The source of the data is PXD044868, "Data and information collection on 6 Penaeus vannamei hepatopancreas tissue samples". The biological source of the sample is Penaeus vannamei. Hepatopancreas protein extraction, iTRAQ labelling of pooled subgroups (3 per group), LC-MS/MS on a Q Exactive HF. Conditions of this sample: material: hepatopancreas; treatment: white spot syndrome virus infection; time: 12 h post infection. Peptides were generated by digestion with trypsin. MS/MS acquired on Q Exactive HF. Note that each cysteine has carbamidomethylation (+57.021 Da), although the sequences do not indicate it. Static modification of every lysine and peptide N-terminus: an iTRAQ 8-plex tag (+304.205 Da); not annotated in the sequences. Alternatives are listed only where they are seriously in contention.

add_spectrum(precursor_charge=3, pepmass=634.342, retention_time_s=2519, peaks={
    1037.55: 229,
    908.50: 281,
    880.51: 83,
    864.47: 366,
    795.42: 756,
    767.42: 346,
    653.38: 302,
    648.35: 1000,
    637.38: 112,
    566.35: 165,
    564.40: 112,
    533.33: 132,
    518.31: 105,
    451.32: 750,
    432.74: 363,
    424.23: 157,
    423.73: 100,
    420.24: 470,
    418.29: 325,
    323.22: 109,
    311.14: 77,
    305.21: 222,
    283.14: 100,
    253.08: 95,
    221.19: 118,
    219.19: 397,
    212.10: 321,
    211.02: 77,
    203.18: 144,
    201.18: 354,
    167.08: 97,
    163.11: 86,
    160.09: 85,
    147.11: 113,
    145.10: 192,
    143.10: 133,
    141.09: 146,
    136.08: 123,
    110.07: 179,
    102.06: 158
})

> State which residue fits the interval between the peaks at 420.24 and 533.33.
The residue matching the gap of 113.09 is leucine or isoleucine (L/I), residue mass 113.08.

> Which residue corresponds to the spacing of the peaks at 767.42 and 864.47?
Peak-to-peak difference 97.05; matches proline (P), residue mass 97.05.

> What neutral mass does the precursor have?
1900.004 Da; that is (m/z − 1.00728) times 3.

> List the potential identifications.
DIDFLEPNSDK
Confidence: 99%

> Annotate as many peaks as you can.
451.32 → y(1)
566.35 → y(2)
653.38 → y(3)
767.42 → y(4)
864.47 → y(5)
432.74 → y(5)++
420.24 → b(1)
533.33 → b(2)
648.35 → b(3)
795.42 → b(4)
908.50 → b(5)
1037.55 → b(6)
423.73 → y(5)-H2O++
424.23 → y(5)-NH3++
880.51 → a(5)
212.10 → int. PN
102.06 → imm(E)

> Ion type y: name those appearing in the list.
y1, y2, y3, y4 and y5.

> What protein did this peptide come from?
Inosine-5'-monophosphate dehydrogenase (C7M84_016990, A0A423SLJ4), residues 162 to 172.

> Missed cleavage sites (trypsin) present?
The peptide contains none.